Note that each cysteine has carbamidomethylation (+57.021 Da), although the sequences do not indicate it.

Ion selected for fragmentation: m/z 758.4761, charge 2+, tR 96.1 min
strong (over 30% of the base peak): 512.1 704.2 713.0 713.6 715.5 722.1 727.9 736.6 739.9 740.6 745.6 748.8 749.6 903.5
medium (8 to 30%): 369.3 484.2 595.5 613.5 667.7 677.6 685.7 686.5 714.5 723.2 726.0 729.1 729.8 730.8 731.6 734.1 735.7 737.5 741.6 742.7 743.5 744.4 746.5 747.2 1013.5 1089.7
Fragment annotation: no assignments
Possible sequences: not identified

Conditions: Taxon: Mus musculus. Recorded for this sample: strain: TtT/GF; material: cultured cells; silac mix: vehicle (light) and SB431542 TGFβ receptor I inhibitor (heavy); fraction: fraction 8. The protease here was trypsin. Data were collected on LTQ Orbitrap. The fragment scans are low resolution (about ±0.5 m/z).